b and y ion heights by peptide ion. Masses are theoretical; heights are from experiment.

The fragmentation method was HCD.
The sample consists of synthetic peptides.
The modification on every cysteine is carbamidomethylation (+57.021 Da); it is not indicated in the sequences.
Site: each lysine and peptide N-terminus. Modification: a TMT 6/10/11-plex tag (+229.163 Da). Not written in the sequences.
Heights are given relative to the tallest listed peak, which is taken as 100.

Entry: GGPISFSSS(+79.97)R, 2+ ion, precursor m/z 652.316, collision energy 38
175.119   54 (y(1)+)
287.192   30 (b(1)+)
344.213   46 (b(2)+)
441.266   9 (b(3)+)
554.350   72 (b(4)+)
641.382   100 (b(5)+)
788.450   46 (b(6)+)
875.482   57 (b(7)+)
962.514   3 (b(8)+)

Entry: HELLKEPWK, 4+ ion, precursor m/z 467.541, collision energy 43
184.118   12 (b(1)++)
248.639   32 (b(2)++)
281.681   1 (y(2)++)
305.182   20 (b(3)++)
330.208   6 (y(3)++)
360.571   8 (b(5)+++)
361.724   2 (b(4)++)
367.229   80 (b(1)+)
376.276   87 (y(1)+)
496.272   100 (b(2)+)
540.352   17 (b(5)++)
562.355   42 (y(2)+)
573.358   10 (y(5)++)
604.874   7 (b(6)++)
609.356   34 (b(3)+)
629.900   4 (y(6)++)
659.408   28 (y(3)+)
722.440   4 (b(4)+)
788.450   2 (y(4)+)

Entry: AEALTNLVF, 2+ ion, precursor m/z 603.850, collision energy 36
166.086   5 (y(1)+)
265.155   4 (y(2)+)
430.250   5 (b(2)+)
501.287   32 (b(3)+)
614.371   32 (b(4)+)
715.419   27 (b(5)+)
829.462   100 (b(6)+)
942.546   20 (b(7)+)

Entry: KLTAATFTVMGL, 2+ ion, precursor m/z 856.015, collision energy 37
132.102   2 (y(1)+)
189.123   8 (y(2)+)
320.164   8 (y(3)+)
522.845   93 (b(6)++)
596.379   75 (b(7)++)
646.903   100 (b(8)++)
696.437   8 (b(9)++)
700.512   5 (b(2)+)
801.560   7 (b(3)+)
872.597   8 (b(4)+)
943.634   12 (b(5)+)
1044.682   12 (b(6)+)
1191.750   7 (b(7)+)
1292.798   8 (b(8)+)

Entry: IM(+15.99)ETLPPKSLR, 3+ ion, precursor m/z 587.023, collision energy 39
175.119   100 (y(1)+)
288.203   14 (y(2)+)
343.254   49 (b(1)+)
375.235   4 (y(3)+)
415.276   4 (y(5)++)
463.803   89 (y(6)++)
490.290   9 (b(2)+)
520.345   29 (y(7)++)
570.869   22 (y(8)++)
619.332   12 (b(3)+)
635.390   11 (y(9)++)
692.917   4 (b(8)++)
708.908   10 (y(10)++)
720.380   16 (b(4)+)
736.433   9 (b(9)++)
829.546   17 (y(5)+)
833.464   13 (b(5)+)
926.598   58 (y(6)+)
1039.682   4 (y(7)+)
1140.730   4 (y(8)+)
1384.827   4 (b(8)+)

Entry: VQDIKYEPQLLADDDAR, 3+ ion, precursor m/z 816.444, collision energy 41
175.119   25 (y(1)+)
246.156   100 (y(2)+)
329.239   16 (b(1)+)
361.183   17 (y(3)+)
457.297   8 (b(2)+)
476.210   13 (y(4)+)
521.837   10 (b(5)++)
572.324   32 (b(3)+)
591.237   2 (y(5)+)
603.368   5 (b(6)++)
662.274   3 (y(6)+)
667.890   10 (b(7)++)
685.408   5 (b(4)+)
716.416   2 (b(8)++)
775.358   3 (y(7)+)
780.445   6 (b(9)++)
888.442   2 (y(8)+)
1042.666   1 (b(5)+)
1113.553   8 (y(10)+)
1405.659   1 (y(12)+)

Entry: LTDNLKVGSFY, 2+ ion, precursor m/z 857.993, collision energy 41
182.081   2 (y(1)+)
329.150   3 (y(2)+)
343.254   48 (b(1)+)
444.302   19 (b(2)+)
559.329   100 (b(3)+)
572.361   43 (b(6)++)
621.895   11 (b(7)++)
650.405   11 (b(8)++)
673.372   61 (b(4)+)
693.922   8 (b(9)++)
767.456   3 (b(10)++)
786.456   33 (b(5)+)
929.529   14 (y(6)+)
1042.613   5 (y(7)+)
1143.714   3 (b(6)+)
1156.656   7 (y(8)+)
1271.683   2 (y(9)+)
1372.731   4 (y(10)+)

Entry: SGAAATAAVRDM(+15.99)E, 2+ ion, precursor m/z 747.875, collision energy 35
148.060   5 (y(1)+)
295.096   7 (y(2)+)
317.202   41 (b(1)+)
374.224   21 (b(2)+)
410.123   6 (y(3)+)
445.261   42 (b(3)+)
516.298   38 (b(4)+)
543.317   45 (b(10)++)
566.224   4 (y(4)+)
587.335   70 (b(5)+)
600.830   100 (b(11)++)
665.292   2 (y(5)+)
674.348   17 (b(12)++)
688.383   28 (b(6)+)
736.329   4 (y(6)+)
759.420   30 (b(7)+)
807.367   4 (y(7)+)
830.457   40 (b(8)+)
908.414   6 (y(8)+)
929.525   17 (b(9)+)
979.451   5 (y(9)+)
1050.488   4 (y(10)+)
1178.547   6 (y(12)+)
1200.653   1 (b(11)+)

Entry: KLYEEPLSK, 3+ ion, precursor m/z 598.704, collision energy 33
294.218   8 (b(1)++)
337.226   16 (y(4)++)
350.760   12 (b(2)++)
376.276   8 (y(1)+)
432.291   20 (b(3)++)
463.308   28 (y(2)+)
496.813   40 (b(4)++)
561.334   100 (b(5)++)
576.392   12 (y(3)+)
609.860   20 (b(6)++)
666.402   16 (b(7)++)
673.445   60 (y(4)+)
709.918   4 (b(8)++)
802.487   12 (y(5)+)
931.530   8 (y(6)+)
992.618   4 (b(4)+)
1094.593   4 (y(7)+)
1121.661   8 (b(5)+)